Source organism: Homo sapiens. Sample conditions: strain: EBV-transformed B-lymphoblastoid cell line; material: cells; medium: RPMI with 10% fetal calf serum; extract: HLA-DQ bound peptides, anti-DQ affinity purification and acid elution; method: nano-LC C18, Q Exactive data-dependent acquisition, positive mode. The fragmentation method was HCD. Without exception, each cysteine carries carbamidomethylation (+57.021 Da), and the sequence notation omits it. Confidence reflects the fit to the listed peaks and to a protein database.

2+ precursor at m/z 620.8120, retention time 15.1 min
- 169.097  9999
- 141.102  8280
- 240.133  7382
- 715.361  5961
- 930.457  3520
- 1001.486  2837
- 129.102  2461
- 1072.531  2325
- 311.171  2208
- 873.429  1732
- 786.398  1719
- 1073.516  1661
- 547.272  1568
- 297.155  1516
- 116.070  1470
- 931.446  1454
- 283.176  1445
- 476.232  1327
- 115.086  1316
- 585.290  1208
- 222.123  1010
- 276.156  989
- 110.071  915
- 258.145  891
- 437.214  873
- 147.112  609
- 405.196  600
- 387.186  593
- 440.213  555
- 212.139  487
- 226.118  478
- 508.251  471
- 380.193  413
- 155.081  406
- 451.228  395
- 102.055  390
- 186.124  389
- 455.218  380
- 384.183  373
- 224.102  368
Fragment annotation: 169.097 b2, 141.102 a2, 240.133 b3, 715.361 y7, 930.457 y10, 1001.486 y11, 129.102 y1-H2O, 1072.531 y12, 311.171 b4, 873.429 y9, 786.398 y8, 547.272 y5, 297.155 internal-PAAG, 283.176 a4, 476.232 y4, 585.290 y13²⁺, 222.123 b3-H2O, 276.156 y2, 258.145 y2-H2O, 437.214 y9²⁺, 147.112 y1, 405.196 y3, 387.186 y3-H2O, 440.213 internal-PAAAE, 212.139 a3, 508.251 b7-H2O, 102.055 immonium E, 455.218 b6, 384.183 internal-PAAGS
Peptide matches: {"APAAGSAPAAAEEK": "confident"}
Mods: none; Formula: C52H85N15O20; Calculated monoisotopic mass: 1239.6095 Da; Explained intensity: 87%; Cleavages seen: 12 of 13; Precursor neutral mass: 1239.609 Da